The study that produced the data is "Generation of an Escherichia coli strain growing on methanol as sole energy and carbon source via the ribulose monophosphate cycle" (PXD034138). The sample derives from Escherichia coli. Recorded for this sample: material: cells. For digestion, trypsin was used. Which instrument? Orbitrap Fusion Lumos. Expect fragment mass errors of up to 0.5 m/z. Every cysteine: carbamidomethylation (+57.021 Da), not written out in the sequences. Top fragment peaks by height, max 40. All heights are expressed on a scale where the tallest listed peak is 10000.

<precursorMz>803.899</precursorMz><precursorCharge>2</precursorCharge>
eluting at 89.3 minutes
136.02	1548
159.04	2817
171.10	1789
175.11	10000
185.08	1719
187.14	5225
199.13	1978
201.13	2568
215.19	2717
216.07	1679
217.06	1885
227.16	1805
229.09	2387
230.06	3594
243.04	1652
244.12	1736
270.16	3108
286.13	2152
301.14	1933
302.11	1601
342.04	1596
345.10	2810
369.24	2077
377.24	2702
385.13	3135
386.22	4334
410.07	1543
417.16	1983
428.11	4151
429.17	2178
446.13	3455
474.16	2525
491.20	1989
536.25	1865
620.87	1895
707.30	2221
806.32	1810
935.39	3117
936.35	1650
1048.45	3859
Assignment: (carb)-DADTLLEVSETSKR (85%)
Modified residues: carbamylation on the N-terminus
Formula: C65H111N19O28
Calculated monoisotopic mass: 1605.7846 Da
Explained intensity: 44%
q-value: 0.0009
From protein: Pantothenate synthetase (panC, Q8X930)
Position in protein: 247-260
Taxon: Escherichia coli
Measured neutral mass: 1605.783 Da
Order taken from the database: S9-E10, T11-K13
Peaks accounted for: y1 = 175.11, y4 = 491.20, y6 = 707.30, y7 = 806.32, y8 = 935.39, y9 = 1048.45, b1 = 159.04, b2 = 230.06, b3 = 345.10, b4 = 446.13, y2-NH3 = 286.13, y4-NH3 = 474.16, b4-H2O = 428.11, y8 M+1 = 936.35